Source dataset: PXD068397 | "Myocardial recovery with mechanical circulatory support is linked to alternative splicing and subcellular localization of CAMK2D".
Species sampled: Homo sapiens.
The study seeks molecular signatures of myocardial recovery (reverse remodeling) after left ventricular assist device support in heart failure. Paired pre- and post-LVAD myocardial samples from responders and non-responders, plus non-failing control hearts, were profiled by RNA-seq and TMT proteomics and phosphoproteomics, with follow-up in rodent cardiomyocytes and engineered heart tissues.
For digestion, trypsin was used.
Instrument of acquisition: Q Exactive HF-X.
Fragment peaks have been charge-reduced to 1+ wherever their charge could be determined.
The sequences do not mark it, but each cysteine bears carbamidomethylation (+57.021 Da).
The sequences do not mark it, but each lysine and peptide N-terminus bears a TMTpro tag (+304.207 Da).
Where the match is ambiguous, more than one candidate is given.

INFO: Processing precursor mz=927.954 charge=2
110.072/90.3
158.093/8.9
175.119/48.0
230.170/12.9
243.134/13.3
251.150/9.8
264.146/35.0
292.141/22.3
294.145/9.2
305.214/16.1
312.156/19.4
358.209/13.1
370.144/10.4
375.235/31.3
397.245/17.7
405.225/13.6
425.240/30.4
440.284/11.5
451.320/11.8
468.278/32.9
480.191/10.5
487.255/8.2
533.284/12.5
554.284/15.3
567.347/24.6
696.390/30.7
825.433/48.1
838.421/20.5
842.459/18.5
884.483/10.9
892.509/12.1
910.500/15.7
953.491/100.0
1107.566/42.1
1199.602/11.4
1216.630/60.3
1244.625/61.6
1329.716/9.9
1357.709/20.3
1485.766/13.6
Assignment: YVEEQPGHLQM(ox)GF (99%)
Chemical formula: C77[13C]7H124N18[15N]2O25S; Intensity explained: 66%; Bond coverage: 9 of 12; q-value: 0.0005; Taxon: Homo sapiens; Observed mass: 1853.893 Da; Peptide ends: one end was not made by the enzyme; Order taken from the database: P6-G7, M11-F13
Peak assignments: 370.144 y3 | 468.278 b1 | 567.347 b2 | 696.390 b3 | 825.433 b4 | 953.491 b5 | 1107.566 b7 | 1244.625 b8 | 1357.709 b9 | 1485.766 b10 | 480.191 y4-H2O | 838.421 y8-CH4SO | 440.284 a1 | 1216.630 a8 | 1329.716 a9 | 251.150 int(HL) | 292.141 int(PGH) | 405.225 int(PGHL) | 533.284 int(PGHLQ) | 110.072 immonium H | 305.214 intact tag